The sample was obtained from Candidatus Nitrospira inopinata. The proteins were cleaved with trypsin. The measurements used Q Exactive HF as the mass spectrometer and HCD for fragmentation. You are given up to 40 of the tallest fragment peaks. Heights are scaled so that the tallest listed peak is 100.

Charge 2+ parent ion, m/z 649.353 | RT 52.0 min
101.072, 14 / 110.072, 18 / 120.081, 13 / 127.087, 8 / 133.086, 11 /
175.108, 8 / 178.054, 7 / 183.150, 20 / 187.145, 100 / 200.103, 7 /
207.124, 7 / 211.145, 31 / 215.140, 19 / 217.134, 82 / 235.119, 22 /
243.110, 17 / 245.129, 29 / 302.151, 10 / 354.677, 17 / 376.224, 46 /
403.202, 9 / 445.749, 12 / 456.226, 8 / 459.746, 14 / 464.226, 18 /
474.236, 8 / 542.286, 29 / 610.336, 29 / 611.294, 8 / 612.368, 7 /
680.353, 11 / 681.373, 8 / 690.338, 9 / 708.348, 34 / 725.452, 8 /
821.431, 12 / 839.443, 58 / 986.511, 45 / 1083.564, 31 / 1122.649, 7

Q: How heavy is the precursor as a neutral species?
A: It is 1296.691 Da, since (m/z − 1.00728) × 2 gives that value.

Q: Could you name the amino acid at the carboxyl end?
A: Phenylalanine (F).

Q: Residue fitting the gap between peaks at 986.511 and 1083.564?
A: The residue mass of proline (P) is 97.053, which matches the gap of 97.053.

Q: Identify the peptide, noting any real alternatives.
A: TLPFGTAPHPLF
Chance of being right: 99%

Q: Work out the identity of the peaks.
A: 110.072 -> imm H, 120.081 -> imm F, 183.150 -> int LP-CO, 187.145 -> a2, 207.124 -> int PH-CO, 211.145 -> int LP, 215.140 -> b2, 217.134 -> int PF-CO, 235.119 -> int PH, 245.129 -> int PF, 302.151 -> int PFG, 376.224 -> y3, 474.236 -> int PFGTA, 542.286 -> y10++, 610.336 -> y5, 681.373 -> y6, 821.431 -> y8-H2O, 839.443 -> y8, 986.511 -> y9, 1083.564 -> y10

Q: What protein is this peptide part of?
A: SnoaL-like domain-containing protein (NITINOP_0611, A0A0S4KVE0), residues 170 to 181.

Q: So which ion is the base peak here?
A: What appears at m/z 187.145 is a2, namely the first 2 residues (TL), charge 1+, minus CO.

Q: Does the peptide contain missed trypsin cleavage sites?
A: Zero.